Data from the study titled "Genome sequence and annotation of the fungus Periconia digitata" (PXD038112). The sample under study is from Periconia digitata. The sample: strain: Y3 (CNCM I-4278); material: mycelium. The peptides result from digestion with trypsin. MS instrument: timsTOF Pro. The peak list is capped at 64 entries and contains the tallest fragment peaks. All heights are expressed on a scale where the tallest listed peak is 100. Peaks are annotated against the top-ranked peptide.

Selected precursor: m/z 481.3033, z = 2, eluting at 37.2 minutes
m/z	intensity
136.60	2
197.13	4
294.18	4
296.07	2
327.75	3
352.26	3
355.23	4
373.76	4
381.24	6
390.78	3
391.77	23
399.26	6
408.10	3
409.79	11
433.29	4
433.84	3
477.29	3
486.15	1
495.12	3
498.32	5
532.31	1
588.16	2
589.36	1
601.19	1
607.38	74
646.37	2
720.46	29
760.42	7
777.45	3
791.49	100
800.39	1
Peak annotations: 294.18 is y2, 607.38 is y5, 720.46 is y6, 791.49 is y7, 355.23 is b4, 589.36 is y5-H2O, 399.26 is internal AILT
Match: GLAILTVFK (0.99)
PTMs: none | Matched intensity: 69% | Cleavages seen: 4 of 8 | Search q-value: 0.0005 | Source protein: SH3 domain-containing protein (PDIGIT_LOCUS4798, A0A9W4U964) | Location: 50-58 | Protein's organism: Periconia digitata | Neutral mass: 960.592 Da